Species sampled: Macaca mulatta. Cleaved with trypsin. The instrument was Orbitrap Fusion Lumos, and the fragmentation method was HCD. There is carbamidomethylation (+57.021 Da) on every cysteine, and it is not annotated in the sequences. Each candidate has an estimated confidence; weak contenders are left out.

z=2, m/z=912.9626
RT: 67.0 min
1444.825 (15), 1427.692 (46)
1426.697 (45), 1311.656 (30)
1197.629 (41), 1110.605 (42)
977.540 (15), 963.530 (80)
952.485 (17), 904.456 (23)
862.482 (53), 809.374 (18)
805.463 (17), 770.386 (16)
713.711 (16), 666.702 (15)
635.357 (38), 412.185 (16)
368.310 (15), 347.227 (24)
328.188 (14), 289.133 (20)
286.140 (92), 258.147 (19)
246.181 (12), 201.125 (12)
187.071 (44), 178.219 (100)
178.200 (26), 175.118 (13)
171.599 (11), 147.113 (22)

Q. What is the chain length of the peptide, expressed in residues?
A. Residue count: 17.

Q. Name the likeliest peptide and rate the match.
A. GEVLDNSFTGGICKTVK
How sure: very strong, 99%

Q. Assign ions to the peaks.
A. 147.113 is y1, 187.071 is b2, 201.125 is internal TV, 246.181 is y2, 258.147 is a3, 286.140 is b3, 289.133 is internal CK, 328.188 is internal VLD, 347.227 is y3, 635.357 is y5, 805.463 is y7, 862.482 is y8, 904.456 is prec-NH3++, 963.530 is y9, 1110.605 is y10, 1197.629 is y11, 1426.697 is y13, 1427.692 is y13 iso1

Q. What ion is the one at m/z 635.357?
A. It is y5 at m/z 635.357: the last 5 residues (CKTVK), charge 1+.